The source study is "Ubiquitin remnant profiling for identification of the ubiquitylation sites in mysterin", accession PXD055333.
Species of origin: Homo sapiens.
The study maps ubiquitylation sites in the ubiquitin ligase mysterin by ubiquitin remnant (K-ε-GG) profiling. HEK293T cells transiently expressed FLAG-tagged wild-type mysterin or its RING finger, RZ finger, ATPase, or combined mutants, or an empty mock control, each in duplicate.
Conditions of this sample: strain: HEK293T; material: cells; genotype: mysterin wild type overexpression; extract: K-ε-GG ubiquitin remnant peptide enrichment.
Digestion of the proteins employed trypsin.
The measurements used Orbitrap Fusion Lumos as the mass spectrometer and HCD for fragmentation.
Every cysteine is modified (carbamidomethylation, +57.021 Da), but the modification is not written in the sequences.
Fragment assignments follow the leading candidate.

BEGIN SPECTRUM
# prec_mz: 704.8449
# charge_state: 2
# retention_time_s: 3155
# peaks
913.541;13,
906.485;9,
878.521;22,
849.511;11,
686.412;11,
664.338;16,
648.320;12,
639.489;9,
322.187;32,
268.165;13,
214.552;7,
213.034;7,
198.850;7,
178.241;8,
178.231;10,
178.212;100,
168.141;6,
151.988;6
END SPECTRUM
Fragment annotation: 322.187 is y2 +FR | 664.338 is y5 +NLD | 906.485 is y6 +K[GG] | 648.320 is y11++
Rank 1: [Acetyl]-ASGSGTK[GG]NLDFR
P(correct): 0.90
Calculated monoisotopic mass: 1407.6743 Da; Mass error: +0.7 ppm; Explained intensity: 23%; Backbone bonds with an ion: 4 of 11; Source protein: Zinc finger matrin-type protein 2 (ZMAT2, Q96NC0); Location: 2-13; Taxon: Homo sapiens